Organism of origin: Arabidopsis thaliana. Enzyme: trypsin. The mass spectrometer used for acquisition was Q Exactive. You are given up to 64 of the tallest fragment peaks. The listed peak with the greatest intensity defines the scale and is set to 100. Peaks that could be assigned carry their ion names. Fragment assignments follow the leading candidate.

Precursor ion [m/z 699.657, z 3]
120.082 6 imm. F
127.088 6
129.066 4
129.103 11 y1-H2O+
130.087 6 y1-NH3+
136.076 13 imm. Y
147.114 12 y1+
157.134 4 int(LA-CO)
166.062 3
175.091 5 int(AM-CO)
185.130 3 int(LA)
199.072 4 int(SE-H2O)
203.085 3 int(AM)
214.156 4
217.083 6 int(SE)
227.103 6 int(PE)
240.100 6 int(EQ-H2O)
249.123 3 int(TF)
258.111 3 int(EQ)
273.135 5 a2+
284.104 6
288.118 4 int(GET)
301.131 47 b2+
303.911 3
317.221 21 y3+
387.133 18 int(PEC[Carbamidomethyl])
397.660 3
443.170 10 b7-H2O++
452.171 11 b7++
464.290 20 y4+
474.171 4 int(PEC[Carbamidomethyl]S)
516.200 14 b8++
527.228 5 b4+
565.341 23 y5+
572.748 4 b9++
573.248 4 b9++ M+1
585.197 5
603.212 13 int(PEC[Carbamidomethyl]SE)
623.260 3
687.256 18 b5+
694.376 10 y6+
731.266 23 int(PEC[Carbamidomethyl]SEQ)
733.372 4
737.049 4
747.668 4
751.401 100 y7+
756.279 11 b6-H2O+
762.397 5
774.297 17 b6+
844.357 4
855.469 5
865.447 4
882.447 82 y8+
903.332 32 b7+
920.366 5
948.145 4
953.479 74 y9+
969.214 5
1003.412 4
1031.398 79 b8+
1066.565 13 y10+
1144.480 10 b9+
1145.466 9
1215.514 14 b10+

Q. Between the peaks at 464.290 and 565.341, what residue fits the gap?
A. Observed 101.051, residue mass 101.048, matched to threonine (T).

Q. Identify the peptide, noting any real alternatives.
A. YHPEC[Carbamidomethyl]SEQLAMGETFGIK
Est. probability: 99%

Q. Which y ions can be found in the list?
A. y1, y3, y4, y5, y6, y7, y8, y9 and y10.